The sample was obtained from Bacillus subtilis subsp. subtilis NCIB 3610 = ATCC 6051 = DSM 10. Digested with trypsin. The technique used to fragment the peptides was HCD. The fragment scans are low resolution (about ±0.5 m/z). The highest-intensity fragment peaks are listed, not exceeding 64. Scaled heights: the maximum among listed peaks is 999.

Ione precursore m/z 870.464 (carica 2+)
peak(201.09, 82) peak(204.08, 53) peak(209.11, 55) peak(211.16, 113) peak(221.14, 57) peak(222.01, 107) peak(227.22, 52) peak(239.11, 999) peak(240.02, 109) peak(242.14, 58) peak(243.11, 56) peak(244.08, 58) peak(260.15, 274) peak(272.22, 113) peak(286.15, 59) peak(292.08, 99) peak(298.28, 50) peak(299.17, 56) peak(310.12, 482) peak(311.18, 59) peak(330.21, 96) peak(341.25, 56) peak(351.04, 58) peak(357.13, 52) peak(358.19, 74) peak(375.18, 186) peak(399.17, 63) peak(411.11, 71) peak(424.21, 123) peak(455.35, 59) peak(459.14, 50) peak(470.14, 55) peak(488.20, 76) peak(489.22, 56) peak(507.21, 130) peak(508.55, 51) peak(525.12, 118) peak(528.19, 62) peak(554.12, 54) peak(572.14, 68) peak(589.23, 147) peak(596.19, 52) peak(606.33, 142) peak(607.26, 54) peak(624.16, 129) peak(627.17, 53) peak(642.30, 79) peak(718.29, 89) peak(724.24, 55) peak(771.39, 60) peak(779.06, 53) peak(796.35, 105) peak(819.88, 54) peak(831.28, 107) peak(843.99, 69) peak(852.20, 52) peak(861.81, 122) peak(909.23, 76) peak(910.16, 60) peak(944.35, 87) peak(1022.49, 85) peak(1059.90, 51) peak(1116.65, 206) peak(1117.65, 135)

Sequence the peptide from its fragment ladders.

Precursor m/z 870.464, charge 2+, neutral mass 1738.913 Da.

y ions, from the C-terminus, starting at water plus a proton (19.018):
y2 260.15: +241.13 = a gap, perhaps K/Q + L/I
y3 375.18: +115.03 = D
y4 488.20: +113.02 = L/I
y5 589.23: +101.03 = T
y6 718.29: +129.06 = E
y7 831.28: +112.99 = L/I
y8 944.35: +113.07 = L/I
y10 1116.65: +172.30 = a gap, perhaps A + T, or D + G
Subtracting the last y ion from MH+: 623.27 = unidentified residues

b ions in order from the N-terminus, measured from a proton (1.007):
b2 239.11: +238.10 = a gap, perhaps H + T
b3 310.12: +71.01 = A
b4 424.21: +114.09 = N
b5 525.12: +100.91 = T
b6 624.16: +99.04 = V
b8 796.35: +172.19 = a gap, perhaps A + T, or D + G
b9 909.23: +112.88 = L/I
b10 1022.49: +113.26 = L/I

Combined: (238.10 Da)ANTV(172.19 Da)LLETLD(241.13 Da). These steps give only the mass of each gap. Any L could be I.

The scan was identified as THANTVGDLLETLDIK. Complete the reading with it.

The gap of 238.10 is TH, calculated 238.107.
The gap of 172.19 is GD, calculated 172.048.
The gap of 241.13 is IK, calculated 241.179.
The peptide's calculated mass is 1738.910 Da.

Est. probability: 99%
Fragment matches:
211.16 a2
221.14 b2-H2O
239.11 b2
242.14 y2-H2O
260.15 y2
292.08 b3-H2O
310.12 b3
357.13 y3-H2O
358.19 y3-NH3
375.18 y3
424.21 b4
488.20 y4
507.21 b5-H2O
525.12 b5
589.23 y5
596.19 a6
606.33 b6-H2O
624.16 b6
718.29 y6
796.35 b8
819.88 y15 2+
831.28 y7
909.23 b9
944.35 y8
1022.49 b10
1116.65 y10
1117.65 y10 M+1